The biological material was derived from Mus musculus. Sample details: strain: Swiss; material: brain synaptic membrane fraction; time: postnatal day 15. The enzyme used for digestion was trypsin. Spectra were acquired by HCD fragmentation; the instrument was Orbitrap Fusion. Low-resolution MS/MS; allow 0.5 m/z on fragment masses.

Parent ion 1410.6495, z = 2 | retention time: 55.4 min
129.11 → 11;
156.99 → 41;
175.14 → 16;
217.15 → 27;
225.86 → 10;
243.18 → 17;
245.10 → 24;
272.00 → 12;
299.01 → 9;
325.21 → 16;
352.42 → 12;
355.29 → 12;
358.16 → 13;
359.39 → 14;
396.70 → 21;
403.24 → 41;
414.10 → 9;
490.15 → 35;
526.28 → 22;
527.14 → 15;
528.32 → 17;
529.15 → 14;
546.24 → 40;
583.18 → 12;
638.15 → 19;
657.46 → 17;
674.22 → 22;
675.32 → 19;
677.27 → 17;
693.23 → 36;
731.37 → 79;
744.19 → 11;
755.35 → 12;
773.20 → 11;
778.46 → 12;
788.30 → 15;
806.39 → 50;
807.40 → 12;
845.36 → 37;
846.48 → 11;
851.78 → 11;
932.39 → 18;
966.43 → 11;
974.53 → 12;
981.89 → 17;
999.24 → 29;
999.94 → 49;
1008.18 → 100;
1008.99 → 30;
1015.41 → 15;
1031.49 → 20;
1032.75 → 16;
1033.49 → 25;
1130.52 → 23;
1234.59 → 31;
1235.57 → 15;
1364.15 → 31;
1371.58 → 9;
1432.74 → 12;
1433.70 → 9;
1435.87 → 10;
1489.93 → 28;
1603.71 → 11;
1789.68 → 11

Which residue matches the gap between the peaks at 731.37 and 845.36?
The gap is 113.99, which matches asparagine (N), residue mass 114.04.

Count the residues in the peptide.
Peptide length = 27 residues.

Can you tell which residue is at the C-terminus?
R, arginine.

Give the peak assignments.
156.99 [y1-H2O]; 175.14 [y1]; 217.15 [a2]; 245.10 [b2]; 358.16 [b3]; 403.24 [y3]; 490.15 [y4]; 528.32 [b5-H2O]; 546.24 [b5]; 674.22 [y6]; 677.27 [b6]; 731.37 [y7]; 778.46 [a7]; 788.30 [b7-H2O]; 806.39 [b7]; 807.40 [b7 isotope]; 845.36 [y8]; 846.48 [y8 isotope]; 932.39 [y9]; 1008.18 [y20 2+]; 1015.41 [y10-H2O]; 1031.49 [b9]; 1033.49 [y10]; 1130.52 [b10]; 1234.59 [y12]; 1235.57 [y12 isotope]; 1371.58 [b13-NH3]; 1432.74 [y14]; 1433.70 [y14 isotope]; 1603.71 [y16]; 1789.68 [y18]

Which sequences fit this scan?
MIISTMEPQVSNGPTSNTSNGPSSNNR
Probability: 0.99

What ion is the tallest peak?
The peak at m/z 1008.18 is y20 2+: the last 20 residues (PQVSNGPTSNTSNGPSSNNR), charge 2+.

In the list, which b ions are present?
b2, b3, b5, b6, b7, b9 and b10.